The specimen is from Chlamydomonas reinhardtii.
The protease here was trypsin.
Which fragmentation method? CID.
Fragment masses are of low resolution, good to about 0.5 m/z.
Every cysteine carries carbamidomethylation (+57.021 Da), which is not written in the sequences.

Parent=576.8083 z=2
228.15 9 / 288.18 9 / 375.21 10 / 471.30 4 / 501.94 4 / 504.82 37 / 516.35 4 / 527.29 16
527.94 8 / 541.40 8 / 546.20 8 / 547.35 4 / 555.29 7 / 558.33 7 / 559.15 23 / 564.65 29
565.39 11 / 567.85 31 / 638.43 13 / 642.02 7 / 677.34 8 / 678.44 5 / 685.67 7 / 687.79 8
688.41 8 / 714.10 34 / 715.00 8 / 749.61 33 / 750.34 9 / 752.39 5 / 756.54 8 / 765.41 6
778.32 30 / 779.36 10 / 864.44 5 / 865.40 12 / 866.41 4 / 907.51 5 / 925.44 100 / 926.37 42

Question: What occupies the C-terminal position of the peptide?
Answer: R (arginine).

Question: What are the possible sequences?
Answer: VKFTMEEIR (very strong, 99%)

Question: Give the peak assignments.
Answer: 228.15: b2+ | 288.18: y2+ | 375.21: b3+ | 527.29: y8++ | 546.20: y4+ | 567.85: precursor-H2O++ | 677.34: y5+ | 778.32: y6+ | 779.36: y6+ 13C | 865.40: b7+ | 866.41: b7+ 13C | 907.51: y7-H2O+ | 925.44: y7+ | 926.37: y7+ 13C

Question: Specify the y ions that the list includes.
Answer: y2, y4, y5, y6, y7 and y8.